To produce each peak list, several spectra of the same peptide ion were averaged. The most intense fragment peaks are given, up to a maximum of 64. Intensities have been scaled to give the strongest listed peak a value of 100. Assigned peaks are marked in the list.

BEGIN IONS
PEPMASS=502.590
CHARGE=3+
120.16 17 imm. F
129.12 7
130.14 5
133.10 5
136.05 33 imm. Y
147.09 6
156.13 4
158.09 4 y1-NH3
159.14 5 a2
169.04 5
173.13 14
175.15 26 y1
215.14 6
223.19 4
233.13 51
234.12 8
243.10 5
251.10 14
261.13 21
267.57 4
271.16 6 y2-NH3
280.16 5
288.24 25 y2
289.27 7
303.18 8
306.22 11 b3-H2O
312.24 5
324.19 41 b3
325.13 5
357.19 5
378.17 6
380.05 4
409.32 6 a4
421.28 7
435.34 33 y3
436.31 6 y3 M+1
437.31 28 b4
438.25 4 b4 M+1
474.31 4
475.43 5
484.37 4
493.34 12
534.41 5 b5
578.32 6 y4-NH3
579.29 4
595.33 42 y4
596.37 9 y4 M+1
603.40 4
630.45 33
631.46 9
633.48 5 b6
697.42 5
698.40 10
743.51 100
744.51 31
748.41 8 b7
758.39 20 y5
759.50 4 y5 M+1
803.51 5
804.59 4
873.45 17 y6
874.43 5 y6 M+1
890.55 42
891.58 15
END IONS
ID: SVHIPVDYC[+57.0215]FIR
Estimated probability: 99%
Calculated monoisotopic mass: 1504.7497 Da; Intensity explained: 42%; Backbone bonds with an ion: 9 of 11; Order taken from the database: S1-H3

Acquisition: Material from Zea mays was analysed. Fragment ions were generated by HCD. MS2 resolution: low (0.5 m/z tolerance).